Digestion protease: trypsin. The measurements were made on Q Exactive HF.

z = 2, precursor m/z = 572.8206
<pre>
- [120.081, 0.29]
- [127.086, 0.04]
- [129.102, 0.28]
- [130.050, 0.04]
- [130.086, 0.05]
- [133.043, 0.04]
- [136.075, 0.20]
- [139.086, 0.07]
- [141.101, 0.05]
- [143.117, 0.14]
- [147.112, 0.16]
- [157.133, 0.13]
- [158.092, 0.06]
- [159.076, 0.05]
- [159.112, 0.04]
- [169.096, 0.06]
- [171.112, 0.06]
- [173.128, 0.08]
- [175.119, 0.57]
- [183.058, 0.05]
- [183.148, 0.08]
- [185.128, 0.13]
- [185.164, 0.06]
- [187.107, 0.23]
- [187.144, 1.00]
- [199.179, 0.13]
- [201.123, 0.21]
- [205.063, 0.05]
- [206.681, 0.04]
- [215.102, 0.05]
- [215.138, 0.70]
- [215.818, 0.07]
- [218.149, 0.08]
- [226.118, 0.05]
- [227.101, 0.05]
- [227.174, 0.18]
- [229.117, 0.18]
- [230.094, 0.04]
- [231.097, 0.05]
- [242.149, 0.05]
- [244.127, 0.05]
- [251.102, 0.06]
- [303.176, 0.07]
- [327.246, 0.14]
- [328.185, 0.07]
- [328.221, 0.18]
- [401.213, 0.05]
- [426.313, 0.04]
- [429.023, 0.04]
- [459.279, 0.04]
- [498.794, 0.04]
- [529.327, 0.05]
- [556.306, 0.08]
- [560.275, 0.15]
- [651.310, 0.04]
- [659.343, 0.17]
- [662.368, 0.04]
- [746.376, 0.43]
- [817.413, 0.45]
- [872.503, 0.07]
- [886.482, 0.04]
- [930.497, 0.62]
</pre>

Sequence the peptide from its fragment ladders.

Neutral precursor mass: 1143.627 Da, from m/z 572.8206 at charge 2+.

From a start of water plus a proton (19.018), the y ions read from the C-terminal end:
y1 175.119: +156.101 = R
y2 303.176: +128.057 = Q
y4 560.275: +257.099 = perhaps A + W, or C(+57.02) + P, or E + Q (order unknown)
y5 659.343: +99.068 = V
y6 746.376: +87.033 = S
y7 817.413: +71.037 = A
y8 930.497: +113.084 = L/I
From the last y ion to the intact peptide (MH+): 214.14 = perhaps L/I + T (order unknown)

With a proton (1.007) as the starting point, the b ladder from the N-terminus reads:
b2 215.138: +214.131 = perhaps L/I + T (order unknown)
b3 328.221: +113.083 = L/I

The steps fix {214.131}LASV{257.099}QR, where a mass stands for residues that they leave open. L = Leu or Ile.

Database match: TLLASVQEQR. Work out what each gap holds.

TL weighs 214.132, for the gap of 214.131.
QE weighs 257.101, for the gap of 257.099.
Its calculated mass is 1143.625 Da, and the precursor gives 1143.627.

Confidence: 99%
Fragment annotation:
| m/z | ion |
|---|---|
| 187.144 | a2 |
| 215.138 | b2 |
| 930.497 | y8 |
| 175.119 | y1 |
| 817.413 | y7 |
| 746.376 | y6 |
| 187.107 | int SV |
| 328.221 | b3 |
| 227.174 | int LL |
| 659.343 | y5 |
| 560.275 | y4 |
| 199.179 | int LL-CO |
| 185.128 | int LA |
| 157.133 | int LA-CO |
| 303.176 | y2 |
| 169.096 | int SV-H2O |
| 158.092 | y1-NH3 |
| 159.076 | int AS |
| 159.112 | int SV-CO |